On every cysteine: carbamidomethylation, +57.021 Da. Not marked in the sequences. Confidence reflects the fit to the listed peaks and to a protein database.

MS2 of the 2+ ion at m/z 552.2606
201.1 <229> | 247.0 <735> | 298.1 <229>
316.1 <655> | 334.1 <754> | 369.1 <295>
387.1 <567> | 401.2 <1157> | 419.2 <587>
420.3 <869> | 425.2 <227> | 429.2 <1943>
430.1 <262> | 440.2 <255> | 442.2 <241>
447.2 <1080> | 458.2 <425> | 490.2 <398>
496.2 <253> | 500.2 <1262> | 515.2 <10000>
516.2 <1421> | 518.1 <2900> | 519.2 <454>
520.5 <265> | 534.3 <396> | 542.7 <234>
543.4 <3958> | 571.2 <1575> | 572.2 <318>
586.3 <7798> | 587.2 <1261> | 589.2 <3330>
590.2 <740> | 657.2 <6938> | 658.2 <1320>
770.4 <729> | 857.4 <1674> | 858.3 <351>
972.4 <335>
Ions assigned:
mz,ion
515.2,y(4)
586.3,y(5)
657.2,y(6)
770.4,y(7)
857.4,y(8)
972.4,y(9)
247.0,b(2)
334.1,b(3)
447.2,b(4)
518.1,b(5)
589.2,b(6)
401.2,y(3)-NH3
420.3,y(8)-H2O(2+)
316.1,b(3)-H2O
429.2,b(4)-H2O
500.2,b(5)-H2O
571.2,b(6)-H2O
419.2,a(4)
490.2,a(5)
543.4,parent-H2O(2+)
516.2,y(4) M+1
519.2,b(5) M+1
572.2,b(6)-H2O M+1
587.2,y(5) M+1
590.2,b(6) M+1
658.2,y(6) M+1
858.3,y(8) M+1
Sequence: MDSLAAPQDR
Match confidence: very high, 99%
Calculated monoisotopic mass: 1102.5077 Da; Share of listed intensity explained: 93%; Bond coverage: 6 of 9; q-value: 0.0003

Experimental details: Recorded for this sample: run type: standard; material: synthetic tryptic peptide pool. Acquisition details: instrument Orbitrap Fusion ETD, fragmentation CID. Low-resolution MS/MS; allow 0.5 m/z on fragment masses. The peptides are synthetic standards.